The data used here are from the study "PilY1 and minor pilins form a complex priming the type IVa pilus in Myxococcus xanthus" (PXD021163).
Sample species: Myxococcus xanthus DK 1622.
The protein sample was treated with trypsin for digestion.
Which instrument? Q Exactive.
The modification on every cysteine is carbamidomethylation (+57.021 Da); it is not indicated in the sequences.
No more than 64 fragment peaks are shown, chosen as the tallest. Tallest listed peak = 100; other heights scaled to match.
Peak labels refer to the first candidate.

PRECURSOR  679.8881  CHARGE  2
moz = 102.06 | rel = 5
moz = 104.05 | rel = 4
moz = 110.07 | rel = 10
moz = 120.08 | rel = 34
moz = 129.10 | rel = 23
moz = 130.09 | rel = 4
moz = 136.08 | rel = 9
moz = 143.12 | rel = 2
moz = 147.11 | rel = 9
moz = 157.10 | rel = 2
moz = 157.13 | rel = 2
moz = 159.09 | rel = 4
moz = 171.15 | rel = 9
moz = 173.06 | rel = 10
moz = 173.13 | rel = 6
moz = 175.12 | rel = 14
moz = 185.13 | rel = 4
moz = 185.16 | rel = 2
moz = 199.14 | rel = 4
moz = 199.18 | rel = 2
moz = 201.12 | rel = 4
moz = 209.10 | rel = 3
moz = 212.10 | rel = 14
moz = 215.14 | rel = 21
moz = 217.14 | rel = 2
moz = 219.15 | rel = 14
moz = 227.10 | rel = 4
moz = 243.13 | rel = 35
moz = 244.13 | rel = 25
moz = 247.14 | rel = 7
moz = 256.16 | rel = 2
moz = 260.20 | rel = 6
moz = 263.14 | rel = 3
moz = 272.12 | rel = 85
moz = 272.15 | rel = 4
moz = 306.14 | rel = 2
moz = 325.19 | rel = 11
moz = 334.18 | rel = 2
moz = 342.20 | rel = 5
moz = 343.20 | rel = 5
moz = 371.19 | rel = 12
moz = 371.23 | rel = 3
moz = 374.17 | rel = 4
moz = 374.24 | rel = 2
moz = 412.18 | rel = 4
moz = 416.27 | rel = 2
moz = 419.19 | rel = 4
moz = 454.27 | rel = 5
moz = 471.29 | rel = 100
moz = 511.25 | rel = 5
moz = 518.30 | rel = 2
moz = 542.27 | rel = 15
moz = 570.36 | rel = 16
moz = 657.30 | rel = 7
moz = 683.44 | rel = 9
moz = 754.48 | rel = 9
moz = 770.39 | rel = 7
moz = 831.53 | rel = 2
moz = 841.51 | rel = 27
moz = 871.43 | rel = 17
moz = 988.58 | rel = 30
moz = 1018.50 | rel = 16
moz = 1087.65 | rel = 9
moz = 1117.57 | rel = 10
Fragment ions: 120.08 = Imm-F | 129.10 = y1-H2O+ | 130.09 = y1-NH3+ | 147.11 = y1+ | 157.10 = GV internal | 157.13 = AL-CO internal | 171.15 = VV-CO internal | 173.06 = b2+ | 185.13 = AL internal | 199.14 = VV internal | 212.10 = PN internal | 219.15 = VF-CO internal | 244.13 = a3+ | 247.14 = VF internal | 256.16 = GVV internal | 260.20 = y2+ | 272.12 = b3+ | 306.14 = FSA internal | 325.19 = PNL internal | 334.18 = VFS internal | 343.20 = a4+ | 371.19 = b4+ | 371.23 = SALV internal | 374.24 = y3+ | 454.27 = y4-NH3+ | 471.29 = y4+ | 570.36 = y5+ | 683.44 = y6+ | 754.48 = y7+ | 841.51 = y8+ | 988.58 = y9+ | 1087.65 = y10+
Best candidate: DGVVFSALVPNLK
ID confidence: confident, 99%
Modified residues: none
Chemical formula: C63H103N15O18
Theoretical neutral mass: 1357.7606 Da
Share of listed intensity explained: 68%
Bond coverage: 11 of 12
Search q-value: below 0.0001
Protein: Hydroxymethylglutaryl-CoA lyase (MXAN_3753, Q1D5Y8)
Location: 88-100
Residues the ladder does not order: D1-G2
Probable second peptide in the scan: LEVFTLDGYFR/2 at m/z 680.35, with 175.12 = y1+ | 243.13 = b2+ | 342.20 = b3+ | 542.27 = y4+ | 657.30 = y5+ | 770.39 = y6+ | 871.43 = y7+ | 1018.50 = y8+ | 1117.57 = y9+